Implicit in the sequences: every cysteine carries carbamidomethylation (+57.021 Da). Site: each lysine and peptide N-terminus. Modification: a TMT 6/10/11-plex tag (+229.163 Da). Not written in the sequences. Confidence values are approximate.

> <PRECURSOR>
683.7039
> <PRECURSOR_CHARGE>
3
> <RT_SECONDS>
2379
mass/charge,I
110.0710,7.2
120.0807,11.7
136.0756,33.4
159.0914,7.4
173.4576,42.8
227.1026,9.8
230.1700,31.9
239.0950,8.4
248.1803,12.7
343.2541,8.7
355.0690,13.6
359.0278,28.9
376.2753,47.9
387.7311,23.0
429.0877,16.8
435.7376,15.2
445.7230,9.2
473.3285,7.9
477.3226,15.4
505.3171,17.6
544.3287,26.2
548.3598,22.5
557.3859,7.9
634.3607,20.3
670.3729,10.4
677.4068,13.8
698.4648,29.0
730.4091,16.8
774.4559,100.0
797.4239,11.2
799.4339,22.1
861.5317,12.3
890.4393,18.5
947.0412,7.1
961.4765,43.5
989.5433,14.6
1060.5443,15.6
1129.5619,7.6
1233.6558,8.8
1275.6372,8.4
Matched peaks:
y5 774.4559
y1 376.2753
b6 961.4765
tag ion 230.1700
b3 544.3287
y5++ 387.7311
y3 548.3598
b5 890.4393
b4 730.4091
b7 1060.5443
y2 477.3226
y7 989.5433
y4 677.4068
int(PE) 227.1026
b9 1275.6372
b8-H2O 1129.5619
imm W 159.0914
Match: SVQWCAVSQPEATK
Reliability: 0.90
Mods: only the fixed ones
Elemental formula: C84[13C]8H147N21[15N]2O27S
Calculated monoisotopic mass: 2048.0767 Da
Precursor mass error: +6.4 ppm
Explained intensity: 54%
Protein match: Lactotransferrin (LTF, P02788)
Protein's organism: Homo sapiens
Apparently also in the isolation window: LLLEYTDSSYEEK (3+), giving y2 505.3171, y3 634.3607, b4 698.4648, y4 797.4239, b5 861.5317

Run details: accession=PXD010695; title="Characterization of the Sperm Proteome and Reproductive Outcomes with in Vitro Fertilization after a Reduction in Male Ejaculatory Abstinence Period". In terms of species, the sample is from Homo sapiens. Sample conditions: material: sperm from semen; clinical group: normal. Digested with trypsin. These are HCD spectra acquired on Orbitrap Fusion.